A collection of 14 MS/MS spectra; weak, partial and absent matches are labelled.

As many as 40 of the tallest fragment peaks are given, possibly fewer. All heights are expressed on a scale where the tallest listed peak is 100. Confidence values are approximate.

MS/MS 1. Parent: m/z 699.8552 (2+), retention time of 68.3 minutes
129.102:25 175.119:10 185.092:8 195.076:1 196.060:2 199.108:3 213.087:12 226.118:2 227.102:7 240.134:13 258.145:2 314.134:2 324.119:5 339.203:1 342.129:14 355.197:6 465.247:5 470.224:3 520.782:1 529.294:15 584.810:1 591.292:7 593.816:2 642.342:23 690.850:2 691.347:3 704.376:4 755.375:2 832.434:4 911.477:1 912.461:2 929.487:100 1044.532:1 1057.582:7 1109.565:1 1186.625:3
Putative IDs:
1. DPEKPQLGMIDR | very strong
Peak identities: y8+ (929.487); y11++ (642.342); y9++ (529.294); b3+ (342.129); internal EK-H2O (240.134); b2+ (213.087); y1+ (175.119); a2+ (185.092); internal PE (227.102); y9+ (1057.582); y5+ (591.292); internal PEK (355.197); b3-H2O+ (324.119); y8++ (465.247); y6+ (704.376); y7+ (832.434); y10+ (1186.625); b4+ (470.224); internal PE-CO (199.108); parent-NH3++ (691.347); y8-NH3+ (912.461); internal PQ (226.118); internal EK (258.145); a3+ (314.134); parent-H2O++ (690.850); y10++ (593.816); b2-H2O+ (195.076); b10+ (1109.565); y10-H2O++ (584.810); y9-NH3++ (520.782); internal PQL (339.203); y8-H2O+ (911.477)

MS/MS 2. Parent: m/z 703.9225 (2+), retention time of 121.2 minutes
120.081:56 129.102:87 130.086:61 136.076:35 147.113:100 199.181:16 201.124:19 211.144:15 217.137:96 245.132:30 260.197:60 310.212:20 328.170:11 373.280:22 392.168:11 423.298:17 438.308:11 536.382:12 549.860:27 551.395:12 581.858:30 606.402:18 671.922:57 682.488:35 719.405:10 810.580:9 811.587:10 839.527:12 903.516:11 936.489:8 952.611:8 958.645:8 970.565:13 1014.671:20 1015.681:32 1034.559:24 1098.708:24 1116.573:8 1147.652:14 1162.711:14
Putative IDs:
1. KIYKIGQ[-17.0265]GYLIK | very weak
Peak identities: y1+ (147.113); y1-H2O+ (129.102); y1-NH3+ (130.086); y2+ (260.197); imm. Y (136.076); b9+ (1034.559); y3+ (373.280); b10+ (1147.652)

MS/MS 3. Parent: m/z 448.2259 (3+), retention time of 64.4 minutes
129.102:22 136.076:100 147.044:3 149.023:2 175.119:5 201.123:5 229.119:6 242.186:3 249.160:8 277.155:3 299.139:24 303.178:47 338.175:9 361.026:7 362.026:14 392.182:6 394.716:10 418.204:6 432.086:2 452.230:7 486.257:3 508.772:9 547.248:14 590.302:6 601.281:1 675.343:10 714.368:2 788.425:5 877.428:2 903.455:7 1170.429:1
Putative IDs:
1. YYLDLKEN[+0.9840]QR | very strong
Peak identities: imm. Y (136.076); y2+ (303.178); a2+ (299.139); y4+ (547.248); y5+ (675.343); y6++ (394.716); y8++ (508.772); y5++ (338.175); internal YL-CO (249.160); y7++ (452.230); y7+ (903.455); y3+ (418.204); internal YLD (392.182); internal LD (229.119); y9++ (590.302); y1+ (175.119); internal LD-CO (201.123); y6+ (788.425); internal LK (242.186); internal YL (277.155); internal DLKE (486.257)

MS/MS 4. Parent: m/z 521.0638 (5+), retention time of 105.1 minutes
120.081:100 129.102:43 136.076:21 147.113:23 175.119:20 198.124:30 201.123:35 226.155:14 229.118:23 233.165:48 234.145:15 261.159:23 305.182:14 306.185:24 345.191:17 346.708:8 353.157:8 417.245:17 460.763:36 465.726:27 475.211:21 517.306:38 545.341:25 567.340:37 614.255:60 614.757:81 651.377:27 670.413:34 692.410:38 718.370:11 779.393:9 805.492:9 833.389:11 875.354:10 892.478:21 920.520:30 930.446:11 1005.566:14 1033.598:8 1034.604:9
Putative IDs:
1. NTHATTHN[+0.9840]AYDLEVIDIFKIER | moderate
2. N[+0.9840]THATTHNAYDLEVIDIFKIER | very weak
The peaks do not settle the modification site.
Peak identities for the first candidate: imm. F (120.081); b11++ isotope (614.757); b11++ (614.255); internal IF-CO (233.165); y8++ (517.306); y5+ (692.410); y7++ (460.763); internal DL-CO (201.123); y7+ (920.520); y4+ (545.341); internal IF (261.159); internal DL (229.118); b9++ (475.211); imm. Y (136.076); y1+ (175.119); y3+ (417.245); y6+ (805.492); y8+ isotope (1034.604); y5++ (346.708); y8+ (1033.598); b3+ (353.157)

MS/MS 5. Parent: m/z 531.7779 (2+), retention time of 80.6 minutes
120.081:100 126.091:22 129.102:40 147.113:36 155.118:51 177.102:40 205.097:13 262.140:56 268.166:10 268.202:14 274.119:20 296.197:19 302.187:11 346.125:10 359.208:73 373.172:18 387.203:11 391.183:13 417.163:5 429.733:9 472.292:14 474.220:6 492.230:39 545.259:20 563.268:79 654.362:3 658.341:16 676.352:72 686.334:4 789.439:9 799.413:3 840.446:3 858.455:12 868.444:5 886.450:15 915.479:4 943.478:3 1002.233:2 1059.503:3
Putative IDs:
1. GFS[-18.0106]LLATEDK | strong
Peak identities: imm. F (120.081); y5+ (563.268); a4+ (359.208); y6+ (676.352); y2+ (262.140); y1-H2O+ (129.102); a2+ (177.102); y4+ (492.230); y1+ (147.113); y5-H2O+ (545.259); b3+ (274.119); internal S[-18.0106]LL (296.197); y3-H2O+ (373.172); y6-H2O+ (658.341); b2+ (205.097); y3+ (391.183); y8+ (858.455); b4+ (387.203); internal TED (346.125); y7+ (789.439); y8++ (429.733); y4-H2O+ (474.220); internal ATED (417.163); b7-H2O+ (654.362); y8-H2O+ (840.446)

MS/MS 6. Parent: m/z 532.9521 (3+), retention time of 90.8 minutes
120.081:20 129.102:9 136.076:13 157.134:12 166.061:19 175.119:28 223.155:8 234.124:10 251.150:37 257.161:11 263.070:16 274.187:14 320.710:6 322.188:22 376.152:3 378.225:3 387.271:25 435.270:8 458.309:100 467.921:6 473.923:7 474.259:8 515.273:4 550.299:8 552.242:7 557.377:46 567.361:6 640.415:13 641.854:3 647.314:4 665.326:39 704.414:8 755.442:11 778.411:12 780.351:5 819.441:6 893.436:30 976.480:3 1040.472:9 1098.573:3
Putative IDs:
1. IHALDDLDM[+15.9949]VAIVR | very strong
Peak identities: y4+ (458.309); y5+ (557.377); b6+ (665.326); b2+ (251.150); b8+ (893.436); y1+ (175.119); y3+ (387.271); b3+ (322.188); internal DM[+15.9949] (263.070); y2+ (274.187); y6-CH4SO+ (640.415); b7+ (778.411); y2-NH3+ (257.161); y7-CH4SO+ (755.442); b9+ (1040.472); a2+ (223.155); y6+ (704.414); b4+ (435.270); b5+ (550.299); y7+ (819.441); y9-H2O++ (515.273); b6-H2O+ (647.314); internal LDM[+15.9949] (376.152); y10-CH4SO+ (1098.573); b9-CH4SO+ (976.480)

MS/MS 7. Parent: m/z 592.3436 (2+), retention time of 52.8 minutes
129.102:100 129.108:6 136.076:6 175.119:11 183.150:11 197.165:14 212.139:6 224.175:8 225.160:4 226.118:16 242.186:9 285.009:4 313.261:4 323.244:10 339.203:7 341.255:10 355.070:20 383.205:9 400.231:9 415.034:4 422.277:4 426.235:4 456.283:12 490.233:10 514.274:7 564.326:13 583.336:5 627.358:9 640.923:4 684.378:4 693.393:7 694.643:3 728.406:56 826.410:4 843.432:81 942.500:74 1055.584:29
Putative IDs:
1. KLVN[+0.9840]TINPGAR | very strong
Peak identities: y8+ (843.432); y9+ (942.500); y7+ (728.406); y10+ (1055.584); internal PGA (226.118); b4+ (456.283); y1+ (175.119); b3+ (341.255); b3-H2O+ (323.244); b2+ (242.186); y4-NH3+ (383.205); y6+ (627.358); y4+ (400.231); b2-H2O+ (224.175); y5+ (514.274); parent-H2O++ (583.336); a3+ (313.261); b2-NH3+ (225.160); internal TINP (426.235); y8-NH3+ (826.410)

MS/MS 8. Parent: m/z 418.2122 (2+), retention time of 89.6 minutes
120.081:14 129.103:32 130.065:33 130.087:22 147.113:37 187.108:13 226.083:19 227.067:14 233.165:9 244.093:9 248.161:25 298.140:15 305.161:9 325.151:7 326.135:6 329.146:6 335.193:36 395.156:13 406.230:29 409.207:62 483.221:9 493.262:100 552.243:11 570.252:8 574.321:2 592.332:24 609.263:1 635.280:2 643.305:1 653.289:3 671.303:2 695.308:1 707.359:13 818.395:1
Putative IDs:
1. QDVSASTK | very strong
Peak identities: y5+ (493.262); parent-H2O++ (409.207); y1+ (147.113); y3+ (335.193); y1-H2O+ (129.103); y4+ (406.230); y2+ (248.161); y6+ (592.332); y1-NH3+ (130.087); b2-H2O+ (226.083); b2-NH3+ (227.067); internal VS (187.108); y7+ (707.359); b5-H2O+ (483.221); b2+ (244.093); b6-H2O+ (570.252); b3-H2O+ (325.151); b3-NH3+ (326.135); b7-H2O+ (671.303); y6-H2O+ (574.321)

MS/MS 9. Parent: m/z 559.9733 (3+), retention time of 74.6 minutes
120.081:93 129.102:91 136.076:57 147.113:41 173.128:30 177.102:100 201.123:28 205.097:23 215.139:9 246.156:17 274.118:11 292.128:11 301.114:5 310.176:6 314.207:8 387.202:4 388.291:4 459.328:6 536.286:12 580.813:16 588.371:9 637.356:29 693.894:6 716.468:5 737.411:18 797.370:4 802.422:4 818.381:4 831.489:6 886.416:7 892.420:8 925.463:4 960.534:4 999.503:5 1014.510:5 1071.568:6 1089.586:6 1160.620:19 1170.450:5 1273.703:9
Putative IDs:
1. GFSLLAT[+27.9949]EDKEALKK | strong
Peak identities: a2+ (177.102); imm. F (120.081); y1-H2O+ (129.102); y1+ (147.113); internal SL-CO (173.128); y11++ (637.356); internal SL (201.123); b2+ (205.097); y10+ (1160.620); y13++ (737.411); y10++ (580.813); y9-H2O++ (536.286); b3-H2O+ (274.118); b3+ (292.128); y11+ (1273.703); y5+ (588.371); internal SLL (314.207); y9-H2O+ (1071.568); y4+ (459.328); y7+ (831.489); y9+ (1089.586); y12++ (693.894); y6+ (716.468); b4-H2O+ (387.202); y8+ (960.534); y14-NH3++ (802.422); y3+ (388.291)

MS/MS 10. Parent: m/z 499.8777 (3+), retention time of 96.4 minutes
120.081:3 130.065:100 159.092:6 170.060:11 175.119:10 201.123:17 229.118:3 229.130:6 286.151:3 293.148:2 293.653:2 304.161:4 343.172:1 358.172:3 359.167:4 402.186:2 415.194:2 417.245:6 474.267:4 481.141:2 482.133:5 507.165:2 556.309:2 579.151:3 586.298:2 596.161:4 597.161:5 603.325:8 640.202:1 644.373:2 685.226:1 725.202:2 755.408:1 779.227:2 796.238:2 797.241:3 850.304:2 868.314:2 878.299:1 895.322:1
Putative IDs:
1. DLAQDEAVWLER with an iron(III) ion in place of three protons (+52.911 Da) (unlocalised) | strong
Peak identities: a2+ (201.123); y1+ (175.119); y4+ (603.325); y3+ (417.245); imm. W (159.092); y2+ (304.161); b2+ (229.118); y2-H2O+ (286.151); y4-NH3+ (586.298); y4-NH3++ (293.653); b7+ (796.238); b6+ (725.202)

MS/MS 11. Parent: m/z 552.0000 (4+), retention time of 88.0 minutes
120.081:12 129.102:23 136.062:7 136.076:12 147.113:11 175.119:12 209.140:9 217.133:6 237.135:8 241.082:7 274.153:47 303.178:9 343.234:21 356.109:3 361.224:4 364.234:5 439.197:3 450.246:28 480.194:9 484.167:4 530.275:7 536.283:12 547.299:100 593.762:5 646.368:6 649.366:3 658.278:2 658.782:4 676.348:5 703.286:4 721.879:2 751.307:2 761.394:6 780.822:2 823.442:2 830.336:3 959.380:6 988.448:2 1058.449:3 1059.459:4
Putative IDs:
1. HVLEGLQEVQEEDVPFQR with an iron(III) ion in place of three protons (+52.911 Da); the site is not settled | strong
Peak identities: y4+ (547.299); y4++ (274.153); y3+ (450.246); b5+ (536.283); y1+ (175.119); imm. F (120.081); b8++ (480.194); a2+ (209.140); y2+ (303.178); b2+ (237.135); y4-NH3+ (530.275); b8+ (959.380); y5+ (646.368); y6+ (761.394); b10++ (593.762); b6+ (649.366); b9+ (1058.449); b11++ (658.278)

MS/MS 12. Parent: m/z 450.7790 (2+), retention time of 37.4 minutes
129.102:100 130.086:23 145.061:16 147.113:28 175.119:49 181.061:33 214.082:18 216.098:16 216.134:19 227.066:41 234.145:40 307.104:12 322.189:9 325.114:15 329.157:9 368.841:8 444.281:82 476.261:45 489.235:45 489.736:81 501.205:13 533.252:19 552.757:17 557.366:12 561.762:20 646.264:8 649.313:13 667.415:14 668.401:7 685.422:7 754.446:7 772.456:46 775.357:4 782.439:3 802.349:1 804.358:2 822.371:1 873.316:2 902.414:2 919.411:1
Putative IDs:
1. KSQIPLSK | very strong
Peak identities: y1-H2O+ (129.102); y4+ (444.281); y7+ (772.456); y2+ (234.145); y1+ (147.113); y1-NH3+ (130.086); b2+ (216.134); b6+ (667.415); y5+ (557.366); y6-NH3+ (668.401); y6+ (685.422); b7+ (754.446)

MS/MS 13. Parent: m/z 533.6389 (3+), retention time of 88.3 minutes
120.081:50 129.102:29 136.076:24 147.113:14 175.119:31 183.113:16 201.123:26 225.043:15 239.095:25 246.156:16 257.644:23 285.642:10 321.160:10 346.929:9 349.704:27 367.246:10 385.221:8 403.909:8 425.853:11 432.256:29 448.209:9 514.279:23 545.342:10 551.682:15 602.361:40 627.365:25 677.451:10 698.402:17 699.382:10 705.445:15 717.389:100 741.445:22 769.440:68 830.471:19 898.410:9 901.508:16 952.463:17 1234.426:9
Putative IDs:
1. RPLM[+15.9949]LAALN[+0.9840]GLSVAR | very strong
Peak identities: y7+ (717.389); b7+ (769.440); y6+ (602.361); y1+ (175.119); y4+ (432.256); b6++ (349.704); internal LS (201.123); b5+ (627.365); b4+ (514.279); b4++ (257.644); a7+ (741.445); y8+ (830.471); b6+ (698.402); y9+ (901.508); y2+ (246.156); internal LS-H2O (183.113); b7-CH4SO+ (705.445); y7-H2O+ (699.382); y5+ (545.342); b3+ (367.246); b7++ (385.221)

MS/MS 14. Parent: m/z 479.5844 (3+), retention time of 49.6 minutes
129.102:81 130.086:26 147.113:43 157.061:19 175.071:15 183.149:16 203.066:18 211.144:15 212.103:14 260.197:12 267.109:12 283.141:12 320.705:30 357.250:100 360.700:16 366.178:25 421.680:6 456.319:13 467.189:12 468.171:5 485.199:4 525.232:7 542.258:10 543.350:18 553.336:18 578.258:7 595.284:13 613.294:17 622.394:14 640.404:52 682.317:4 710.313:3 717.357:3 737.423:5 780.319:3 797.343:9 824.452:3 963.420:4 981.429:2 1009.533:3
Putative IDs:
1. SDKPNASD[-18.0106]PSVPLK | moderate
2. SDKPNAS[-18.0106]DPSVPLK | very weak
The peaks do not settle the modification site.
Peak identities for the first candidate: y3+ (357.250); y1-H2O+ (129.102); y6+ (640.404); y1+ (147.113); y6++ (320.705); y1-NH3+ (130.086); y5+ (543.350); b2+ (203.066); b6+ (613.294); internal PL-CO (183.149); y7-NH3++ (360.700); a2+ (175.071); internal PL (211.144); internal PN (212.103); y6-H2O+ (622.394); y4+ (456.319); b6-H2O+ (595.284); internal PNASD[-18.0106] (467.189); internal PNA (283.141); y2+ (260.197); b5+ (542.258); b8+ (797.343); b5-NH3+ (525.232); y7+ (737.423); b10-H2O+ (963.420); b7-H2O+ (682.317); y10+ (1009.533); b8-NH3+ (780.319); y8+ (824.452); b10+ (981.429)

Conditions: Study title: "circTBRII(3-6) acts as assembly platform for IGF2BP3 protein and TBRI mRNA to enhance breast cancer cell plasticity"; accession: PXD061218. The sample originates from Homo sapiens. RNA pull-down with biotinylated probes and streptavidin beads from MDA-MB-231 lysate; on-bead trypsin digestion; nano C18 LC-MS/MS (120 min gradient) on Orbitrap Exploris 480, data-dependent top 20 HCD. Experimental condition: strain: MDA-MB-231; material: cell lysate; extract: RNA pull-down with biotinylated antisense probe, on-bead tryptic digest. Digestion enzyme: trypsin. Tandem mass spectra were obtained on Orbitrap Exploris 480 by means of HCD fragmentation.